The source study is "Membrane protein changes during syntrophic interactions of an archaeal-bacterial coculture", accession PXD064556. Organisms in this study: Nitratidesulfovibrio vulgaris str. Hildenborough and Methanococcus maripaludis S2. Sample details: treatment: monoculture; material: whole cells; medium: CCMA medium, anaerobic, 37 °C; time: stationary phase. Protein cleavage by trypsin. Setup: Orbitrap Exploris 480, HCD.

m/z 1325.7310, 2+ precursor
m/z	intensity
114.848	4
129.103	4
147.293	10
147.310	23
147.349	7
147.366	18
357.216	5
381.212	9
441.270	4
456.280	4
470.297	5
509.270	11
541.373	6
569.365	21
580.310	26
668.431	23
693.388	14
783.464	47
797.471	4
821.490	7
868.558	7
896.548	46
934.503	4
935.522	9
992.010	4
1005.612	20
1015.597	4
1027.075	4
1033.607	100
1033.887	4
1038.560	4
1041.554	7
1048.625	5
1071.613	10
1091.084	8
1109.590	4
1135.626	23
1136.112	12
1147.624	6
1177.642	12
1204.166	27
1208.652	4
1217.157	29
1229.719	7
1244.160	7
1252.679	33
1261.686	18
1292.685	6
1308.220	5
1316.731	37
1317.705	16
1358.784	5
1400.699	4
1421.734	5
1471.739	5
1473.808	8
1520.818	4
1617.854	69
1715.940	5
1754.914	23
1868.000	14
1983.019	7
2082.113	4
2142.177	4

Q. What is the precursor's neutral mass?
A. The neutral mass is 2649.447 Da, from (m/z − 1.00728) × 2.

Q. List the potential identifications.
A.
#1 KDILVVDLHPVEDEINKLAQYAK - 99%

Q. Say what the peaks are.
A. b9+ at 1033.607, y14+ at 1617.854, b7+ at 783.464, b8+ at 896.548, p-H2O++ at 1316.731, b22++ at 1252.679, b21++ at 1217.157, y21++ at 1204.166, y5+ at 580.310, b6+ at 668.431, y15+ at 1754.914, b20++ at 1135.626, b5+ at 569.365, a9+ at 1005.612, y22++ at 1261.686, y6+ at 693.388, y16+ at 1868.000, y10+ at 1177.642, y4+ at 509.270, b19++ at 1071.613, y3+ at 381.212, y8+ at 935.522, b13+ at 1473.808, y19++ at 1091.084, b11+ at 1229.719, y18++ at 1041.554, y7+ at 821.490, y17+ at 1983.019, a8+ at 868.558, b22-NH3++ at 1244.160, a5+ at 541.373, y11+ at 1292.685, y20++ at 1147.624, y12+ at 1421.734, b4+ at 470.297, b12+ at 1358.784, b15+ at 1715.940, b3+ at 357.216, y9+ at 1048.625, y16++ at 934.503, internal DILV at 441.270, y18+ at 2082.113, y1-H2O+ at 129.103, y17++ at 992.010, b19+ at 2142.177, b21-NH3++ at 1208.652, b9-H2O+ at 1015.597, b18-H2O++ at 1027.075, y13+ at 1520.818

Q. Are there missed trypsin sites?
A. Cleavage did not occur after K1 and K17; the total is 2.

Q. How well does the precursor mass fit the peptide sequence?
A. m/z calculated: 1325.7262. Resulting error: +3.7 ppm.